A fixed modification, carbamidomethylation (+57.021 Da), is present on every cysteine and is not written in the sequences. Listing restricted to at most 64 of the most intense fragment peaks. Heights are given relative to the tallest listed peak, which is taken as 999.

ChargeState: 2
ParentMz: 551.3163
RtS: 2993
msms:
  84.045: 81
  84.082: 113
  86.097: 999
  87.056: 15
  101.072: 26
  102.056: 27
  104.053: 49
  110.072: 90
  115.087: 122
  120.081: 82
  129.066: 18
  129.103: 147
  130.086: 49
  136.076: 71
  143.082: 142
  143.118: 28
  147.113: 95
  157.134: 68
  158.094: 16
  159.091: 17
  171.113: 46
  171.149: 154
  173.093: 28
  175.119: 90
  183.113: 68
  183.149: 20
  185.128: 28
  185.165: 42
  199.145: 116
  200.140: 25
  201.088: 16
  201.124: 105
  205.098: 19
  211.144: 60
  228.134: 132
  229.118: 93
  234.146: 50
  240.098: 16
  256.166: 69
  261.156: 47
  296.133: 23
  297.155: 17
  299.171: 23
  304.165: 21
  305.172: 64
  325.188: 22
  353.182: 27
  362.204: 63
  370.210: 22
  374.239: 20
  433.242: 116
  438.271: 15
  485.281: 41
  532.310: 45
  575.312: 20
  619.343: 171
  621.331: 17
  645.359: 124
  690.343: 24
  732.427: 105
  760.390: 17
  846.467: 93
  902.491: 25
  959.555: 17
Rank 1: AALNLSVAGASK
Confidence: 0.99
Alternative assignments: none found
Modified residues: none; Elemental formula: C47H84N14O16; Mass error: -0.8 ppm; Intensity explained: 66%; From protein: Large ribosomal subunit protein uL15 (rplO, A1B047); Protein positions: 124-135; Species: Paracoccus denitrificans; Neutral mass: 1100.618 Da; Order not shown by the fragments: G9-A10
Fragment ions: immonium K-NH3 = 84.082, immonium L/I = 86.097, immonium N = 87.056, internal AG-CO = 101.072, a2+ = 115.087, internal AG = 129.066, y1-H2O+ = 129.103, y1-NH3+ = 130.086, b2+ = 143.082, internal VA-CO = 143.118, y1+ = 147.113, internal AL-CO = 157.134, internal VA = 171.113, internal LS-H2O = 183.113, internal AL = 185.128, internal LN-CO = 200.140, internal LS = 201.124, internal LN = 228.134, y2+ = 234.146, b3+ = 256.166, internal ALN = 299.171, b4-NH3+ = 353.182, y4+ = 362.204, b4+ = 370.210, y5+ = 433.242, y6+ = 532.310, y7+ = 619.343, y8+ = 732.427, y9+ = 846.467, y10+ = 959.555

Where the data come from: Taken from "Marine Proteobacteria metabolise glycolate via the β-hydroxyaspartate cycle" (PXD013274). This one is from Paracoccus denitrificans PD1222. The sample: strain: PD1222; material: cells; time: mid-exponential phase; extract: SDS lysate, tryptic peptides (SP3). Digestion protease: trypsin. Spectra were acquired on Q Exactive.